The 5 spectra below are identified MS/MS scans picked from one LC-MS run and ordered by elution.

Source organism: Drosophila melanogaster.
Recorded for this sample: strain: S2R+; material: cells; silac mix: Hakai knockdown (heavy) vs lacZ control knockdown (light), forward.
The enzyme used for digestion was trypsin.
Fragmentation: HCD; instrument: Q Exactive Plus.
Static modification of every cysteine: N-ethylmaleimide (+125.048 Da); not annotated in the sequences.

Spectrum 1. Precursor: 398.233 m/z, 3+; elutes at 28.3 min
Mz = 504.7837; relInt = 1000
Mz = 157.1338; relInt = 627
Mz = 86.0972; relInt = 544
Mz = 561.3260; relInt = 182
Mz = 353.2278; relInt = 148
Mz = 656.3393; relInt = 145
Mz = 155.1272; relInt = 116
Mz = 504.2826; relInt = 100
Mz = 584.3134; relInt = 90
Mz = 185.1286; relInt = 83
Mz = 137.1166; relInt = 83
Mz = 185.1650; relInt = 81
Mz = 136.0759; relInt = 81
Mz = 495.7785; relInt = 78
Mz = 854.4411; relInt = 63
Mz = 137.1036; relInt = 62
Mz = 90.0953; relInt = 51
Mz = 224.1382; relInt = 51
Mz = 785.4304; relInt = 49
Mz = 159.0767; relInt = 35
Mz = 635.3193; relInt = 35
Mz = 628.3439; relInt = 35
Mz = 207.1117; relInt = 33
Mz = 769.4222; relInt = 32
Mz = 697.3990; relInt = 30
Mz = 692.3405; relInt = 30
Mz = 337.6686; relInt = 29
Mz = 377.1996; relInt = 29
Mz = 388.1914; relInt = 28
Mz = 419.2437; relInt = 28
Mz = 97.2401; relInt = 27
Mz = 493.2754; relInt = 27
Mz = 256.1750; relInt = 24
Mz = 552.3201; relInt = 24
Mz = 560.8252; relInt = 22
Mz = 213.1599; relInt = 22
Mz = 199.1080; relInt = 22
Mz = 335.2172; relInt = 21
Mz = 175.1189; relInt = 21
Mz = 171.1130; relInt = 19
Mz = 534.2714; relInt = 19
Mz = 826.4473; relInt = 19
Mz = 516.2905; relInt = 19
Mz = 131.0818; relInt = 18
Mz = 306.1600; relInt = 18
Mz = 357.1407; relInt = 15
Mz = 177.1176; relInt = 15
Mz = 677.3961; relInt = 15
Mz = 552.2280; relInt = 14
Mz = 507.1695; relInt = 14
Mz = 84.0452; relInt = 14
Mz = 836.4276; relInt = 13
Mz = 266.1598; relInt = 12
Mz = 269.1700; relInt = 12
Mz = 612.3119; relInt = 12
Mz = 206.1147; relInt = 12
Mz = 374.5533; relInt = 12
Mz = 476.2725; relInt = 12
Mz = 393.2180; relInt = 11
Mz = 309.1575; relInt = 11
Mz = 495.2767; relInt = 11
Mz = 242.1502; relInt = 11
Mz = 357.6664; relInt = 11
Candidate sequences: {"AIGR(+10.01)PATYPTK(+8.01)": 0.99}
PTMs: a heavy SILAC label on R4 and a heavy SILAC label on K11
Explained intensity: 72%
Cleavages seen: 8 of 10
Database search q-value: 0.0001
Precursor neutral mass: 1191.677 Da
Order not fixed by the main ion series: P5-T7
Identified fragments: 155.1272 = y1 | 256.1750 = y2 | 353.2278 = y3 | 177.1176 = y3++ | 516.2905 = y4 | 785.4304 = y7 | 393.2180 = y7++ | 476.2725 = y8++ | 504.7837 = y9++ | 561.3260 = y10++ | 374.5533 = y10+++ | 185.1286 = b2 | 242.1502 = b3 | 677.3961 = b7 | 137.1166 = y1-H2O | 335.2172 = y3-H2O | 495.7785 = y9-H2O++ | 552.3201 = y10-H2O++ | 224.1382 = b3-H2O | 157.1338 = a2 | 171.1130 = internal IG | 199.1080 = internal PT | 86.0972 = immonium L/I | 136.0759 = immonium Y

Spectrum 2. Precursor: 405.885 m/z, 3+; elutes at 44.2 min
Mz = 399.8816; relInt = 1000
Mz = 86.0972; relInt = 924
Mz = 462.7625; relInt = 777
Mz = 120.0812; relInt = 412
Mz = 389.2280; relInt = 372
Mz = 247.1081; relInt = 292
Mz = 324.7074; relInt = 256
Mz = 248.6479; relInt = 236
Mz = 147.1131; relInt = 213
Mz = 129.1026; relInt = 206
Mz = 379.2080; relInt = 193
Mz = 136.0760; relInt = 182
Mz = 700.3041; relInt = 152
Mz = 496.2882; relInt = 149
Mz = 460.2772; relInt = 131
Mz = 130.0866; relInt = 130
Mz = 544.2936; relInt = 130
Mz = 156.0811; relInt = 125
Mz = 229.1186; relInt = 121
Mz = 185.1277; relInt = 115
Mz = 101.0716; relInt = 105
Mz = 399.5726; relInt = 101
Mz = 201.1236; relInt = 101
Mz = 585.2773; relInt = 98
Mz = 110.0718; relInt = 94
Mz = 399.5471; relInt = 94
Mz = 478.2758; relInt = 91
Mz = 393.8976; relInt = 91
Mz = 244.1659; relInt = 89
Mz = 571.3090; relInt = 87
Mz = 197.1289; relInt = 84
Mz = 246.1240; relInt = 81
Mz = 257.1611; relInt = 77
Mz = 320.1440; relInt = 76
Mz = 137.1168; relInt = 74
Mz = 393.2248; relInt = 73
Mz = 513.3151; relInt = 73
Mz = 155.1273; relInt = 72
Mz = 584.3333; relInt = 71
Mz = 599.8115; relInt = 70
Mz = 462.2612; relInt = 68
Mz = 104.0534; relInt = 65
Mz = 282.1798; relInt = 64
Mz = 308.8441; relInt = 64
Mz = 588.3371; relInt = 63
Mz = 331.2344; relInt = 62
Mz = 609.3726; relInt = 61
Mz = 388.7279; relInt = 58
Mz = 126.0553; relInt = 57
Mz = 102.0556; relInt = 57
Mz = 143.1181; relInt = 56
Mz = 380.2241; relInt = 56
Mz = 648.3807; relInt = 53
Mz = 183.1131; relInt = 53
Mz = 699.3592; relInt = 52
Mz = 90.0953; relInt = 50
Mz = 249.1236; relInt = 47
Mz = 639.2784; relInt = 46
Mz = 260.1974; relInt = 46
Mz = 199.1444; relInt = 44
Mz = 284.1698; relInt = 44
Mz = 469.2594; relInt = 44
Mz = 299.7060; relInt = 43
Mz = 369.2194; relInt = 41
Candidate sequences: {"QYFETVR(+10.01)PR(+10.01)": 0.99}
PTMs: a heavy SILAC label on R7 and a heavy SILAC label on R9
Explained intensity: 39%
Cleavages seen: 6 of 8
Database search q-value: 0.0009
Precursor neutral mass: 1214.633 Da
Order not fixed by the main ion series: T5-R7
Identified fragments: 185.1277 = y1 | 282.1798 = y2 | 324.7074 = y5++ | 389.2280 = y6++ | 462.7625 = y7++ | 308.8441 = y7+++ | 544.2936 = y8++ | 380.2241 = y6-H2O++ | 101.0716 = a1 | 399.8816 = prec-H2O+++ | 102.0556 = immonium E | 120.0812 = immonium F | 136.0760 = immonium Y

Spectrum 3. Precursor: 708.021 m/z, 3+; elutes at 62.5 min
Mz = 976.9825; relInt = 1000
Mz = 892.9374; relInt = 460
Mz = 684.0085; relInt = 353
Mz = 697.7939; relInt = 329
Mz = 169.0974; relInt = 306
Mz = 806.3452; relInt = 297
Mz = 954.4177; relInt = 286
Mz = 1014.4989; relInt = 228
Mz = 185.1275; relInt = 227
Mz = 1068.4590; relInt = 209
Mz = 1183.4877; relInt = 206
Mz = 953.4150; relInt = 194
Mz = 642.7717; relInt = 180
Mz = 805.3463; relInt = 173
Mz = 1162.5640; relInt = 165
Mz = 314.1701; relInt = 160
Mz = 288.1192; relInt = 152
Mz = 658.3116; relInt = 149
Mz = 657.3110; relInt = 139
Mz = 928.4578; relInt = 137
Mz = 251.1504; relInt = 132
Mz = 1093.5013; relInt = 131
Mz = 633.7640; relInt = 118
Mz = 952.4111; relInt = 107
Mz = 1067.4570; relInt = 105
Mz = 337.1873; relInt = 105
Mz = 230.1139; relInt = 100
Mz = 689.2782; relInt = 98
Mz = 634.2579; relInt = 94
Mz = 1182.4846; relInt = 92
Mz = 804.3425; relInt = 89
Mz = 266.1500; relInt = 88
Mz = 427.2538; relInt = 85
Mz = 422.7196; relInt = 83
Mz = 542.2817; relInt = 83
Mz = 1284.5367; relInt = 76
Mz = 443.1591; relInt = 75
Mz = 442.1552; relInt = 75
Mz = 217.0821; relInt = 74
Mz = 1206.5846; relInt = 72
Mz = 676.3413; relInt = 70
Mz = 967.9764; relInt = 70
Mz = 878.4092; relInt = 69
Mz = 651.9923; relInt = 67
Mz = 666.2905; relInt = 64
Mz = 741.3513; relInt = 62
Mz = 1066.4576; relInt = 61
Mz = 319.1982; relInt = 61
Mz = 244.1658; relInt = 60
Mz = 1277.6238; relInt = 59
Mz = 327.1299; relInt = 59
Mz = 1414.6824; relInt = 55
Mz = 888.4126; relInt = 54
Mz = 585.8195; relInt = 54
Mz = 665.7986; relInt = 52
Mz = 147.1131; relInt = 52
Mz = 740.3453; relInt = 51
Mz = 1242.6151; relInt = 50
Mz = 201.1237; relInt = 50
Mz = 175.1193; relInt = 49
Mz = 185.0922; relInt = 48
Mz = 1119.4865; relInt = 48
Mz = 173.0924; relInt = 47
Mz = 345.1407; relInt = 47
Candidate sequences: {"APPAPSSVHALSQSEDEVATK isolated at M+1": 0.99}
PTMs: none
Explained intensity: 38%
Cleavages seen: 11 of 20
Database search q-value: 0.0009
Precursor neutral mass: 2121.041 Da (M+1 peak)
Order not fixed by the main ion series: P5-V8, S12-Q13, S14-V18, A19-T20
Identified fragments: 147.1131 = y1 | 319.1982 = y3 | 878.4092 = y8 | 1093.5013 = y10 | 1206.5846 = y11 | 1277.6238 = y12 | 1414.6824 = y13 | 892.9374 = y17++ | 928.4578 = y18++ | 976.9825 = y19++ | 684.0085 = y20+++ | 169.0974 = b2 | 266.1500 = b3 | 337.1873 = b4 | 422.7196 = b9++ | 201.1237 = y4-NH3++ | 967.9764 = y19-H2O++ | 327.1299 = internal QSE-H2O | 345.1407 = internal QSE

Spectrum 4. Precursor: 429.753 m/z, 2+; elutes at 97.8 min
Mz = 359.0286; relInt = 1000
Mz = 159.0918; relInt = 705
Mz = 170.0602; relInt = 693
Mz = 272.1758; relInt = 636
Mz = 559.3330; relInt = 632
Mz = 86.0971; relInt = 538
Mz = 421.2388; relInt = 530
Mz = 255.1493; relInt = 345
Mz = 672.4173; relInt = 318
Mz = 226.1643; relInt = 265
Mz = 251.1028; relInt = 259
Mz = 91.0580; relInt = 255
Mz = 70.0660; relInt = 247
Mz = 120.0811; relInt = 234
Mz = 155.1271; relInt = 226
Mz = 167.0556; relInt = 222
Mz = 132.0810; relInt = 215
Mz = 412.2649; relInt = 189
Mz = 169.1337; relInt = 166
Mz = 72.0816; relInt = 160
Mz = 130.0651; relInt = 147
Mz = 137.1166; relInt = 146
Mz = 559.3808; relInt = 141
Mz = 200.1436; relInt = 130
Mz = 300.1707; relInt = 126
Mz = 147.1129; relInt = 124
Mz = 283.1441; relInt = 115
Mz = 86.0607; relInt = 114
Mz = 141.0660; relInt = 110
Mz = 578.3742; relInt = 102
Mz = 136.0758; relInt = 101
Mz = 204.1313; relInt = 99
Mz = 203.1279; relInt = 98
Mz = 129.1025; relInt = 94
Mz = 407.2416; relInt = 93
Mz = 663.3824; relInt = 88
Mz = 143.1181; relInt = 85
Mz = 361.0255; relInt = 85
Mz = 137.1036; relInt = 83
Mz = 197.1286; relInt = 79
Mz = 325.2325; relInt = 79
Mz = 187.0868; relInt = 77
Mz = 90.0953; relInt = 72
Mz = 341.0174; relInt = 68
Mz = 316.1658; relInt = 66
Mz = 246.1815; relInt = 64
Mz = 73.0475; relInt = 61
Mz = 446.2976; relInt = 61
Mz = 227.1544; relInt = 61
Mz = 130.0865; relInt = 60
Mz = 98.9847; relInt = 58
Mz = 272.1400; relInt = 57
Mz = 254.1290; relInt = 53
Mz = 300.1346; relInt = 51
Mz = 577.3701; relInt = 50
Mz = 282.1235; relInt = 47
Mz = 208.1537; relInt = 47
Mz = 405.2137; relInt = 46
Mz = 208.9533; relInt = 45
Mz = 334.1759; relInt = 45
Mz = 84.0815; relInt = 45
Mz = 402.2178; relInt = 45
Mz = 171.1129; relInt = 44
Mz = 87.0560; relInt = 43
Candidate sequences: {"WLFSVAK(+8.01)": 0.99}
PTMs: a heavy SILAC label on K7
Explained intensity: 45%
Cleavages seen: 6 of 6
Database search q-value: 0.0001
Precursor neutral mass: 857.491 Da
Order not fixed by the main ion series: none
Identified fragments: 155.1271 = y1 | 226.1643 = y2 | 325.2325 = y3 | 412.2649 = y4 | 559.3330 = y5 | 672.4173 = y6 | 300.1707 = b2 | 137.1166 = y1-H2O | 208.1537 = y2-H2O | 272.1758 = a2 | 421.2388 = prec-NH3++ | 143.1181 = internal VA-CO | 171.1129 = internal VA | 316.1658 = internal FSV-H2O | 334.1759 = internal FSV | 405.2137 = internal FSVA | 72.0816 = immonium V | 86.0971 = immonium L/I | 120.0811 = immonium F | 159.0918 = immonium W

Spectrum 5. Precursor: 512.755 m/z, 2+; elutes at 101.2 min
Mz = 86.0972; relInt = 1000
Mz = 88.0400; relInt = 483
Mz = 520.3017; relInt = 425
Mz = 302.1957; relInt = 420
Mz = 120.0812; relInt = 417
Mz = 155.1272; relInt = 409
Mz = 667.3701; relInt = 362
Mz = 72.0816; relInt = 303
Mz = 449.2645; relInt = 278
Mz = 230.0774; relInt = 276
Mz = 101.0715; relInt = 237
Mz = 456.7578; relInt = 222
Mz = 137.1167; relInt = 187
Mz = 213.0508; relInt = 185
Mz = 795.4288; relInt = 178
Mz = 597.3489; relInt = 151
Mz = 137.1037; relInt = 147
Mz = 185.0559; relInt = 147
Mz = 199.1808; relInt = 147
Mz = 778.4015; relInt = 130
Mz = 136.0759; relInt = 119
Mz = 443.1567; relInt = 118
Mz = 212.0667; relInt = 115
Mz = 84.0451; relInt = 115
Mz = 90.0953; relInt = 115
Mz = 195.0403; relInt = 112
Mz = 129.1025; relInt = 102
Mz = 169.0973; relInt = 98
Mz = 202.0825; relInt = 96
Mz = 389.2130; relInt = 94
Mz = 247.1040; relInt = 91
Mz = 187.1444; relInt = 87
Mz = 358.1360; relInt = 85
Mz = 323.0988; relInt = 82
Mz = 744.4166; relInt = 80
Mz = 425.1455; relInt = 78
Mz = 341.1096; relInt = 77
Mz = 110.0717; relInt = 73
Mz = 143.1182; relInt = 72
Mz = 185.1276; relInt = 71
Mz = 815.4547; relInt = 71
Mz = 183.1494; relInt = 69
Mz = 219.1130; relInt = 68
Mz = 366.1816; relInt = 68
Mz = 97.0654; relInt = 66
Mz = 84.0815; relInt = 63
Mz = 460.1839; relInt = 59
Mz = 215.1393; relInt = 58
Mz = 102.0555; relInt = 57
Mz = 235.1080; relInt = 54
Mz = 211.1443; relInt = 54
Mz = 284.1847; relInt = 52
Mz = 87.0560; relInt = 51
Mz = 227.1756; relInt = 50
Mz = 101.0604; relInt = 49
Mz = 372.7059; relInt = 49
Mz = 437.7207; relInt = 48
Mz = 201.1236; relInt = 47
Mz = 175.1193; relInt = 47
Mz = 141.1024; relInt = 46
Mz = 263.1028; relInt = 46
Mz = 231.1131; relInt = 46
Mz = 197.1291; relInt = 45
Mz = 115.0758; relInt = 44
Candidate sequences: {"DNQFAFFK(+8.01)": 0.99}
PTMs: a heavy SILAC label on K8
Explained intensity: 51%
Cleavages seen: 6 of 7
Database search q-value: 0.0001
Precursor neutral mass: 1023.495 Da
Order not fixed by the main ion series: D1-N2
Identified fragments: 155.1272 = y1 | 302.1957 = y2 | 449.2645 = y3 | 520.3017 = y4 | 667.3701 = y5 | 795.4288 = y6 | 230.0774 = b2 | 358.1360 = b3 | 137.1167 = y1-H2O | 284.1847 = y2-H2O | 778.4015 = y6-NH3 | 212.0667 = b2-H2O | 213.0508 = b2-NH3 | 341.1096 = b3-NH3 | 88.0400 = a1 | 202.0825 = a2 | 219.1130 = internal FA | 366.1816 = internal FAF | 84.0451 = immonium Q-NH3 | 87.0560 = immonium N | 101.0715 = immonium Q | 120.0812 = immonium F